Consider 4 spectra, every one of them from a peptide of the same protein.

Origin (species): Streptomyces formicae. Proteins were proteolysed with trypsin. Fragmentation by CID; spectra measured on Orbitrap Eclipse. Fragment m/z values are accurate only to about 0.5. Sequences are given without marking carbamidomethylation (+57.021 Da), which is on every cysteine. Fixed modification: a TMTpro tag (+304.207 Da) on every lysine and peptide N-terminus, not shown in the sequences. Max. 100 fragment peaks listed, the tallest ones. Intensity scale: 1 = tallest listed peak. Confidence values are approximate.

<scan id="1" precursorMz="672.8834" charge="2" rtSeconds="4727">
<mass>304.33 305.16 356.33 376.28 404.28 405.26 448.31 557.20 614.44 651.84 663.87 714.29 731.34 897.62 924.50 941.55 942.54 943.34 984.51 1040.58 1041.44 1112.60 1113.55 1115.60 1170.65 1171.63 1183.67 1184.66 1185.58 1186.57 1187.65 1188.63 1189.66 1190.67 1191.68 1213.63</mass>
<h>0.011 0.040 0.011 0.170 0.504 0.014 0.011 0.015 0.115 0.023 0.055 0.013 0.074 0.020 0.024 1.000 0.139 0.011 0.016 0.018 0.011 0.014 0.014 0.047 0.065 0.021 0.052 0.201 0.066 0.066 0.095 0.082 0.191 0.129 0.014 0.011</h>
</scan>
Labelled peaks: {"376.28": "a1", "404.28": "b1", "405.26": "b1 13C", "614.44": "b3", "663.87": "p-H2O²⁺", "731.34": "y6", "897.62": "b5", "924.50": "y8-NH3", "941.55": "y8", "942.54": "y8 13C", "1170.65": "b8", "1171.63": "b8 13C"}
Potential peptides: {"VPLPWSGER": "99%"}

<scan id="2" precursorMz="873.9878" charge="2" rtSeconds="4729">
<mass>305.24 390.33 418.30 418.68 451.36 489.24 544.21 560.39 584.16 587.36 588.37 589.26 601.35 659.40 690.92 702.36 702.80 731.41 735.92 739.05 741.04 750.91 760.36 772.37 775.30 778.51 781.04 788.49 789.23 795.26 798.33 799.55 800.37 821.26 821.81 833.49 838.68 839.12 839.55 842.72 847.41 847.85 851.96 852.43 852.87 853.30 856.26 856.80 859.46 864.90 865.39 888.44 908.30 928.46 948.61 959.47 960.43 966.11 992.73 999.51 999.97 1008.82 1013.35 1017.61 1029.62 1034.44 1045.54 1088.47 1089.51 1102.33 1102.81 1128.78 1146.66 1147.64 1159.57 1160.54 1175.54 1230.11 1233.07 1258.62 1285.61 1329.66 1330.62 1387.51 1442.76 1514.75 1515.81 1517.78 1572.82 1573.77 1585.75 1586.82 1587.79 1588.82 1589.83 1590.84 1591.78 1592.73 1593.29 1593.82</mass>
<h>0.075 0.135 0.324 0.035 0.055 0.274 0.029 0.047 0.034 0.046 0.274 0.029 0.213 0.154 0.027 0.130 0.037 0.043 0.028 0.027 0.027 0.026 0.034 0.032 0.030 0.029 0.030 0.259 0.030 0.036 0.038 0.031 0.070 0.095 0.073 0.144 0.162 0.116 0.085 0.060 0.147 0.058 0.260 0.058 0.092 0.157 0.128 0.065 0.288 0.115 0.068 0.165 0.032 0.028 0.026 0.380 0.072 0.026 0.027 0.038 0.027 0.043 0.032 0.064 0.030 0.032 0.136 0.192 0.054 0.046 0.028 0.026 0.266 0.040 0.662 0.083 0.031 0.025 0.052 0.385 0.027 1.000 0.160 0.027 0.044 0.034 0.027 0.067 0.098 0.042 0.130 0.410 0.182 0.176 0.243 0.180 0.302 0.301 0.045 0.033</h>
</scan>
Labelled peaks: {"390.33": "a1", "418.30": "b1", "489.24": "b2", "560.39": "a3", "588.37": "b3", "589.26": "b3 13C", "601.35": "y5", "659.40": "b4", "702.36": "y6", "788.49": "b5", "859.46": "b6", "864.90": "p-H2O²⁺", "888.44": "y7", "959.47": "y8", "960.43": "y8 13C", "1017.61": "a7", "1045.54": "b7", "1088.47": "y9", "1089.51": "y9 13C", "1146.66": "b8", "1147.64": "b8 13C", "1159.57": "y10", "1160.54": "y10 13C", "1258.62": "y11", "1329.66": "y12", "1330.62": "y12 13C", "1572.82": "b12", "1573.77": "b12 13C"}
Potential peptides: {"IAVAEAWTPTVER": "99%"}

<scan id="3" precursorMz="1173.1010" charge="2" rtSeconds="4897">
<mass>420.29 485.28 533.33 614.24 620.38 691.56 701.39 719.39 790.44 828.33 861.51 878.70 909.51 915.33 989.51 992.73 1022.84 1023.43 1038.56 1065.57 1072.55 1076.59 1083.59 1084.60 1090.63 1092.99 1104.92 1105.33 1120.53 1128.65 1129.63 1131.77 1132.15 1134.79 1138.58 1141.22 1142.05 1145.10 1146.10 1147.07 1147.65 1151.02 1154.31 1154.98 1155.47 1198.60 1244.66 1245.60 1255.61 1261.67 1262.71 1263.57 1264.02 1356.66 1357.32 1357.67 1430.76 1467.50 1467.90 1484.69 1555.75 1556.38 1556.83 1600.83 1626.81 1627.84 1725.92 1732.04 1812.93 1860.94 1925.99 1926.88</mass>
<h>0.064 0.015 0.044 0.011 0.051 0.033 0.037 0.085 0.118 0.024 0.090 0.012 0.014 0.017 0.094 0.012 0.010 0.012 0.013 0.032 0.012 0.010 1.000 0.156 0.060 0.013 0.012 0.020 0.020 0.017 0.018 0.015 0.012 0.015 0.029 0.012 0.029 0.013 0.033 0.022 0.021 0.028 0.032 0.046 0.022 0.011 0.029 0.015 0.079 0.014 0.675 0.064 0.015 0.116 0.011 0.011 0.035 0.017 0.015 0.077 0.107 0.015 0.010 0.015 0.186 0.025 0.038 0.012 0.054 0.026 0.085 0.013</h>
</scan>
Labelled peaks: {"420.29": "b1", "485.28": "y3", "533.33": "b2", "620.38": "b3", "691.56": "a4", "701.39": "b4-H2O", "719.39": "b4", "790.44": "b5", "828.33": "y6", "861.51": "b6", "989.51": "b7", "1065.57": "y9-H2O", "1083.59": "y9", "1084.60": "y9 13C", "1090.63": "b8", "1147.65": "b9", "1244.66": "b10-H2O", "1255.61": "y11", "1262.71": "b10", "1263.57": "b10 13C", "1356.66": "y12", "1430.76": "b12", "1484.69": "y13", "1555.75": "y14", "1626.81": "y15", "1627.84": "y15 13C", "1725.92": "y16", "1812.93": "y17", "1860.94": "b16", "1925.99": "y18", "1926.88": "y18 13C"}
Potential peptides: {"DLSVAAQTGDPASTLEFYR": "99%"}

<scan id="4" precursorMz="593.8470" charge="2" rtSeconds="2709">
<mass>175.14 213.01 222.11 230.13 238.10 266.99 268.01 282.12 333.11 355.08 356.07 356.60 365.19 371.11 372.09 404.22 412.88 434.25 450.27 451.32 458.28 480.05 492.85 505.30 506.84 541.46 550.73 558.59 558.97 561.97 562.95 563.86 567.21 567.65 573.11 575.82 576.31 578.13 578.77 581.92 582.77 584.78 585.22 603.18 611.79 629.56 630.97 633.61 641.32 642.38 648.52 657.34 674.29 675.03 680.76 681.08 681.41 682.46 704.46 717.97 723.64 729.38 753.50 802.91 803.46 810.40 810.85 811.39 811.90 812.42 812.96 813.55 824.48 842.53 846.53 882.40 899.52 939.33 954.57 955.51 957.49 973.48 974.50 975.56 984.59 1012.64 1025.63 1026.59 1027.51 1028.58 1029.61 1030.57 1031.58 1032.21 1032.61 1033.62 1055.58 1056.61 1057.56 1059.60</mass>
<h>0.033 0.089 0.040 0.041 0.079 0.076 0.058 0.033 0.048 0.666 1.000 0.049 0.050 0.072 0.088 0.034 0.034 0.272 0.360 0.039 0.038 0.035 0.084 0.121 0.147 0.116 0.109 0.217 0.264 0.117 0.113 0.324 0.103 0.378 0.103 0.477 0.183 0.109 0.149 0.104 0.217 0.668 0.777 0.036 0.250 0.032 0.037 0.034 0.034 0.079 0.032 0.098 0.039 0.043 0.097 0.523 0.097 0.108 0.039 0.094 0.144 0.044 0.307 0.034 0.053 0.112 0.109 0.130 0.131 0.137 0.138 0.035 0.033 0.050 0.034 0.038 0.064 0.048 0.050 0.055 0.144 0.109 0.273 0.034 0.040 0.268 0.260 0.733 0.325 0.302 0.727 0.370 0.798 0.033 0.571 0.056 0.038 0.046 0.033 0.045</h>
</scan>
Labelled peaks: {"175.14": "y1", "434.25": "b1", "450.27": "b6²⁺", "458.28": "y4", "505.30": "b2", "585.22": "p-H2O²⁺", "642.38": "b3", "682.46": "y6", "729.38": "b4", "753.50": "y7", "824.48": "b5-H2O", "842.53": "b5", "899.52": "b6", "1012.64": "b7"}
Potential peptides: {"EAHSLGLR": "98%"}

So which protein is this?
Alpha-glucosidase (KY5_2226, A0A291Q728).

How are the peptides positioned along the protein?
EAHSLGLR (102-109), IAVAEAWTPTVER (272-284), VPLPWSGER (413-421), DLSVAAQTGDPASTLEFYR (444-462).

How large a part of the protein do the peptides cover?
A total of 49 of 546 residues (9%).